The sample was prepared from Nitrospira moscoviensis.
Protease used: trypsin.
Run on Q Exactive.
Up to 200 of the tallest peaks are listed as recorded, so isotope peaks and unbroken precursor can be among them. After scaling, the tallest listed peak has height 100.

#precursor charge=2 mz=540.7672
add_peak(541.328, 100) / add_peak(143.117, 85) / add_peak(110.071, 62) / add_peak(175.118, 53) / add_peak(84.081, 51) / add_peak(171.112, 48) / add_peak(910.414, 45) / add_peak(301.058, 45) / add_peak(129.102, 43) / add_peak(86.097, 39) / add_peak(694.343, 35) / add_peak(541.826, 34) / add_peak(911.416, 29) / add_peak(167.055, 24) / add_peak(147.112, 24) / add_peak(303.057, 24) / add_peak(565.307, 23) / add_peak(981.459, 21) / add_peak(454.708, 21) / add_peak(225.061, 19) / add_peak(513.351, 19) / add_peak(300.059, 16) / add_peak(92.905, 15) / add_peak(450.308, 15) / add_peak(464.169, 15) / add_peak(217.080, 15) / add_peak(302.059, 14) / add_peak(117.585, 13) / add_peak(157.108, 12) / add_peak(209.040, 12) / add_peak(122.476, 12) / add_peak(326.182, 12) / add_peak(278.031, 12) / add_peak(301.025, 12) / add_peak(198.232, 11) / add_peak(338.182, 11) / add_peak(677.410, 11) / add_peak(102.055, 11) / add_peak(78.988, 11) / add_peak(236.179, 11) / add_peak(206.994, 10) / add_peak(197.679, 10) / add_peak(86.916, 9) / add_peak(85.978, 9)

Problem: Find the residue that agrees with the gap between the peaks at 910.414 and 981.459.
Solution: A gap of 71.045 fits alanine (A), residue mass 71.037.

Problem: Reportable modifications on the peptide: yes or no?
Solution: No.

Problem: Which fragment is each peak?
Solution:
y1+ 175.118
y2+ 338.182
y4+ 565.307
y5+ 694.343
y7+ 910.414
y8+ 981.459
b2+ 171.112
y1-H2O+ 157.108
a2+ 143.117
immonium L/I 86.097
immonium E 102.055
y7+ 13C 911.416

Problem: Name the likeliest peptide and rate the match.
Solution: VASEEINYR (99%)